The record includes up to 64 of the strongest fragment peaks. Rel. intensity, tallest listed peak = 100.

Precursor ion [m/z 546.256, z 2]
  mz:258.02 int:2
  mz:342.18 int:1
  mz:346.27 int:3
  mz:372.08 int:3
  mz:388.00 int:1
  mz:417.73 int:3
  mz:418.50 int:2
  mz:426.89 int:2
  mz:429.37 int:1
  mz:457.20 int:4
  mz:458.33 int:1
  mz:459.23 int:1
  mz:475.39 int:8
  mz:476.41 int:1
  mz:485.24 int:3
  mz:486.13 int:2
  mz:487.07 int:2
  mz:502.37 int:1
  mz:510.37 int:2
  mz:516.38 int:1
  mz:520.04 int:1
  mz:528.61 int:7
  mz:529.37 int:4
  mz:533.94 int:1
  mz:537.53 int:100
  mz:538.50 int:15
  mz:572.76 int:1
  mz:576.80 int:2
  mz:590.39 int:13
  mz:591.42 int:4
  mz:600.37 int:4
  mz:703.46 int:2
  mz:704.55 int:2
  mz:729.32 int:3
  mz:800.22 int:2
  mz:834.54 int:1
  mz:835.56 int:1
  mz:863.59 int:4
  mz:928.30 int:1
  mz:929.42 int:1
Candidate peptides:
* QEMLDEAQK, probability 0.99
Modifications: none
Share of listed intensity explained: 69%
Bonds covered: 5 of 8
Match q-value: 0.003
Protein match: DNA-directed RNA polymerase subunit beta' (rpoC, A0A1M5ZRN0)
Protein's organism: Butyrivibrio fibrisolvens
Precursor neutral mass: 1090.497 Da
Residues whose order the peaks leave open: Q1-E2, A7-K9
Interpreted peaks:
y3 346.27
y4 475.39
y5 590.39
y6 703.46
y7++ 417.73
b3-NH3 372.08
b4-NH3 485.24
b5-NH3 600.37
b6-NH3 729.32
prec-H2O++ 537.53
y4 13C 476.41
y5 13C 591.42

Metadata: Proteins were cut into peptides with trypsin. Fragmentation used: CID. Fragment m/z values are accurate only to about 0.5.